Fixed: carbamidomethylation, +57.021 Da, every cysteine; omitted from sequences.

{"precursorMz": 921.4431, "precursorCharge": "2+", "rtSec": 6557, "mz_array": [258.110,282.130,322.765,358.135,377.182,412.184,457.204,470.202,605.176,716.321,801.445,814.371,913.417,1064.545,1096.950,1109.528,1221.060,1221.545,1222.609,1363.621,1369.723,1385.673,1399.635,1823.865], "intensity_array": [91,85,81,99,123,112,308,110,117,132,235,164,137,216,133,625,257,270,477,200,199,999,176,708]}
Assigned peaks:
y9	1109.53
y10 +L	1222.61
y11 +Y	1385.67
b3 +QDN	358.14
b4 +V	457.20
b6-NH3	716.32
internal NVY	377.18
Candidates:
  QDNVYLQCFDVAELK (probable, 90%)
Error: +2.8 ppm
Share of listed intensity explained: 46%
Bonds covered: 4 of 14
Observed mass: 1840.872 Da
Order taken from the database: Q1-N3, Q7-K15

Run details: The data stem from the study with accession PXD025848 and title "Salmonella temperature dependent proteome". The sample was obtained from Salmonella enterica subsp. enterica serovar Typhimurium str. 14028S. The peptides come from proteins digested with trypsin. The mass spectrometer was Q Exactive.